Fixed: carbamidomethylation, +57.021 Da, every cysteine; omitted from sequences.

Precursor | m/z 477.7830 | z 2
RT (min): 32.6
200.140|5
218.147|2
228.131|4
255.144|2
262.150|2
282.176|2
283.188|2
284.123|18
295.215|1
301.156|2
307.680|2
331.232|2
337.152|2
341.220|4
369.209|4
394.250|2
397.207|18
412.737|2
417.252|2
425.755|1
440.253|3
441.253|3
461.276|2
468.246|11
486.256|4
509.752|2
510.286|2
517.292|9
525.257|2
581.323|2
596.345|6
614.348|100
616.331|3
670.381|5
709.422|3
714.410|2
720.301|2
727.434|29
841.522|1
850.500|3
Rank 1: NLIPGELAK 0.99
Modified residues: none | Chemical formula: C43H75N11O13 | Calculated monoisotopic mass: 953.5546 Da | Matched intensity: 78% | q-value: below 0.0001 | Protein match: Fumarylacetoacetase superfamily protein (CCNA_02614, A0A0H3CB03) | Residues the ladder does not order: N1-L2, G5-E6, A8-K9
Assignments:
200.140: a2
218.147: y2
228.131: b2
284.123: int(PGE)
307.680: y6^2
331.232: y3
341.220: b3
397.207: int(IPGE)
468.246: int(PGELA)
517.292: y5
596.345: y6-H2O
614.348: y6
709.422: y7-H2O
727.434: y7

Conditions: The sample material stems from Caulobacter vibrioides NA1000. Sample conditions: strain: NA1000; material: whole cells. The peptides result from digestion with trypsin. Acquired on timsTOF Pro.